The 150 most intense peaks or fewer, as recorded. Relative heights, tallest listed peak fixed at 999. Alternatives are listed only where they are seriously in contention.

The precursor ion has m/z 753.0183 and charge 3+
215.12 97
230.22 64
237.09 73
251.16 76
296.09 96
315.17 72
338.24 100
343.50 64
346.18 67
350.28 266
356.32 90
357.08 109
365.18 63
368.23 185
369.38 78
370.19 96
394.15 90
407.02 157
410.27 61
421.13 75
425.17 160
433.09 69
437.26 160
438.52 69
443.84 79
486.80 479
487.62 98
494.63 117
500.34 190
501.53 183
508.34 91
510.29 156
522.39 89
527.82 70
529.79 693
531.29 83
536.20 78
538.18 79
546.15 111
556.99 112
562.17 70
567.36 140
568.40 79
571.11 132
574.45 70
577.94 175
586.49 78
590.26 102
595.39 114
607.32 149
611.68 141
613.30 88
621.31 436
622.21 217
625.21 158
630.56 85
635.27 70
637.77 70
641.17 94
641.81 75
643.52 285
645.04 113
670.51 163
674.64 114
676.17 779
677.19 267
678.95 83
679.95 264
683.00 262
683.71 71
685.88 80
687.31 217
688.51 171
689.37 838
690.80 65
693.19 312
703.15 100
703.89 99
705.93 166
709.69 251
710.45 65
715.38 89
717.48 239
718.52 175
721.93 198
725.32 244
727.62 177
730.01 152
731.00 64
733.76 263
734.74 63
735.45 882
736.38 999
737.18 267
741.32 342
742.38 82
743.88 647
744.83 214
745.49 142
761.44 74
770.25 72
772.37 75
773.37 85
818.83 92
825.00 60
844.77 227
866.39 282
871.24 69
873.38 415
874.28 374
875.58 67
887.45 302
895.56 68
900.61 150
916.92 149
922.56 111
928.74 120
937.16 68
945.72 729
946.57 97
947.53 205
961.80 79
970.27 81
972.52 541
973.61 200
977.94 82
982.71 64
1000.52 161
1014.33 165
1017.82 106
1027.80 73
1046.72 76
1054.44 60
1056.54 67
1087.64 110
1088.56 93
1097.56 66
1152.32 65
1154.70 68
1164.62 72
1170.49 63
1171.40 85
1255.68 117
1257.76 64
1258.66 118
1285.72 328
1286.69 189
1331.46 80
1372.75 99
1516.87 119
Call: MVHGTSHHLGLDVHDC(+57.02)SQAR
Confidence in the match: 99%
Mods: carbamidomethylation on C16
Matched intensity: 28%
Backbone bonds with an ion: 12 of 19
Observed mass: 2256.033 Da
Specificity: one end was not made by the enzyme
Order not fixed by the main ion series: M1-V2, G10-L11, C16-R20
Peak labels: 368.23 = b3, 425.17 = b4, 437.26 = y7^2, 486.80 = y8^2, 613.30 = b6, 621.31 = y5, 622.21 = y5 M+1, 643.52 = b12^2, 685.88 = y12^2, 693.19 = b13^2, 736.38 = y6, 761.44 = b14^2, 866.39 = y15^2, 873.38 = y7, 887.45 = b8, 916.92 = y16^2, 945.72 = y17^2, 972.52 = y8, 973.61 = y8 M+1, 1000.52 = b9, 1014.33 = y18^2, 1087.64 = y9, 1088.56 = y9 M+1, 1285.72 = b12, 1286.69 = b12 M+1

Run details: Species of origin: Cutibacterium granulosum DSM 20700. Protease for the digest: trypsin. The spectra come from Orbitrap Fusion Lumos, and fragmentation was by CID. Expect fragment mass errors of up to 0.5 m/z.